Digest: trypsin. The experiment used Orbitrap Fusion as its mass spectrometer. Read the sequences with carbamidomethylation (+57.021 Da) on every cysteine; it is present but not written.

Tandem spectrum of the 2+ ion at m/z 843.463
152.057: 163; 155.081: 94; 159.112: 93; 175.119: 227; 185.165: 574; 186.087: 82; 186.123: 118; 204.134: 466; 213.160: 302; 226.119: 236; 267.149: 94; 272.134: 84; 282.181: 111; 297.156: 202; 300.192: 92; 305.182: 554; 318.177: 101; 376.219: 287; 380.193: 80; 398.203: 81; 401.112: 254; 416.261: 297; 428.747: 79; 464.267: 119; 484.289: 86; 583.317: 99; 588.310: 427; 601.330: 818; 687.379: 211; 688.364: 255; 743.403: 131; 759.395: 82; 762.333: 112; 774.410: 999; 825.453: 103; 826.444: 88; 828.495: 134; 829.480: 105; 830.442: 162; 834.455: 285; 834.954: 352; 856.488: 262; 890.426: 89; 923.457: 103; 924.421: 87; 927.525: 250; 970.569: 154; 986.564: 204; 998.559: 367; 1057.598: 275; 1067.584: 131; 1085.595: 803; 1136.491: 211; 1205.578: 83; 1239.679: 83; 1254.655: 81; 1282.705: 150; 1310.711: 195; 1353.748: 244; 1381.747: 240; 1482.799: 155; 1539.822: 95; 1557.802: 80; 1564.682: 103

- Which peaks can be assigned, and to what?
  204.134 y2 +GK, 305.182 y3 +T, 376.219 y4 +A, 601.330 y7 +PGA, 688.364 y8 +S, 759.395 y9 +A, 830.442 y10 +A, 272.134 b2 +RD, 484.289 b4 +VL, 743.403 b7 +TTG, 856.488 b8 +I, 927.525 b9 +A, 464.267 b9²⁺, 998.559 b10 +A, 1085.595 b11 +S, 1239.679 b13 +PG, 1310.711 b14 +A, 1381.747 b15 +A, 1482.799 b16 +T, 1539.822 b17 +G, 186.123 y2-H2O, 583.317 y7-H2O, 1067.584 b11-H2O, 828.495 a8, 970.569 a10, 1057.598 a11, 1282.705 a14, 1353.748 a15, 834.455 precursor-H2O²⁺, 834.954 precursor-NH3²⁺, 155.081 int PG, 185.165 int VL-CO, 213.160 int VL, 226.119 int PGA, 297.156 int PGAA, 398.203 int PGAAT

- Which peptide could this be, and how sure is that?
  RDVLTTGIAASPGAATGK, probability 0.99

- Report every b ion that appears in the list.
  b2, b4, b7, b8, b9, b10, b11, b13, b14, b15, b16 and b17.

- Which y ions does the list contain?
  y2, y3, y4, y7, y8, y9 and y10.

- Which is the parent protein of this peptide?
  Pyruvate, phosphate dikinase (ppdK, Q5LTQ4, Ruegeria pomeroyi), residues 358 to 375.